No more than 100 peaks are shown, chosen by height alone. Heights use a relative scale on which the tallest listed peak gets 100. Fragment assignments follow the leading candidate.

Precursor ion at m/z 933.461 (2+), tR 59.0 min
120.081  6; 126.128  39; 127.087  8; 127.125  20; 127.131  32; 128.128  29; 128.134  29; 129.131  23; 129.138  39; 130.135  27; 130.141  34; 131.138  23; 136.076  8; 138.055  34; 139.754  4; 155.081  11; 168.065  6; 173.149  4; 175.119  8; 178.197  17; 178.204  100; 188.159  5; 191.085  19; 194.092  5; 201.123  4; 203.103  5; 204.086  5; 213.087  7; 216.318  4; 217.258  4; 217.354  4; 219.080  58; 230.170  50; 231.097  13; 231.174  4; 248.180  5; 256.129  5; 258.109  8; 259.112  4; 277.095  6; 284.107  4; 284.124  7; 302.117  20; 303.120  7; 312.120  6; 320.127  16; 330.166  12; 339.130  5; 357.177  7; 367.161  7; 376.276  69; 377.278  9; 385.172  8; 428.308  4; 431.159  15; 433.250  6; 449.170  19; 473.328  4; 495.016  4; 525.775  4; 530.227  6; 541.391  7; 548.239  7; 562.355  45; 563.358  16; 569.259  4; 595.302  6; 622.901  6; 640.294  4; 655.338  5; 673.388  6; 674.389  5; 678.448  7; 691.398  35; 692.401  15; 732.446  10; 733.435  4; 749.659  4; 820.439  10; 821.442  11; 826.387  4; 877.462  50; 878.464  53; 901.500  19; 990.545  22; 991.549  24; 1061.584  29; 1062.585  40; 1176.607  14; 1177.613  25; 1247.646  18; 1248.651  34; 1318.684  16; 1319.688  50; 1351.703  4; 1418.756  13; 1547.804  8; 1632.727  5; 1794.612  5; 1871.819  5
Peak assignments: y1 +K[+229.1629] (376.28) | y2 +W (562.36) | y3 +E (691.40) | y4 +E (820.44) | y5 +G (877.46) | y6 +L (990.55) | y7 +A (1061.58) | y8 +D (1176.61) | y9 +A (1247.65) | y10 +A (1318.68) | b2 +M[+15.9949]A (219.08) | b3 +T (320.13) | b4 +E (449.17) | b5 +V (548.24) | y3-H2O (673.39) | b2-CH4SO (155.08) | b3-CH4SO (256.13) | b3-H2O (302.12) | b4-CH4SO (385.17) | b4-H2O (431.16) | b5-H2O (530.23) | a2 (191.09) | internal-AAD (258.11) | internal-TEV (330.17) | internal-VAAD (357.18) | tag ion (230.17) | reporter (126.13) | reporter (127.13) | reporter (127.13) | reporter (128.13) | reporter (128.13) | reporter (129.13) | reporter (129.14) | reporter (130.14) | reporter (130.14) | reporter (131.14) | tag ion isotope (231.17) | b3-H2O isotope (303.12) | y1 isotope (377.28) | y2 isotope (563.36) | y3-H2O isotope (674.39) | y3 isotope (692.40) | y5 isotope (878.46) | y6 isotope (991.55)
Leading candidate: M[+15.9949]ATEVAADALGEEWK[+229.1629]
Posterior probability: 0.99
Modifications: oxidation on M1 and a TMT 6/10/11-plex tag on K15
Chemical formula: C78[13C]4H129N18[15N]O28S
Monoisotopic mass: 1864.9080 Da
Intensity explained: 63%
Cleavages seen: 13 of 14
From protein: Small ribosomal subunit protein eS6 (Rps6, P62754)
Protein positions: 32-46
Protein's organism: Mus musculus

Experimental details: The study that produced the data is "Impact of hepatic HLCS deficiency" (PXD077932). Organism: Mus musculus. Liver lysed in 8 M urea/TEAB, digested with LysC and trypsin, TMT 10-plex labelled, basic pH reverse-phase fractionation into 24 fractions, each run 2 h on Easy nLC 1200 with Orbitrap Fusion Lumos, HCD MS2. Sample conditions: run type: fraction series; material: liver; genotype: Hlcs floxed; time: 24 h fasted; tmt mix: eGFP-injected control and iCre-injected Hlcs liver knockout; fraction: 10. Enzyme: trypsin. Peptides were fragmented with HCD and the spectra were recorded on Orbitrap Fusion Lumos.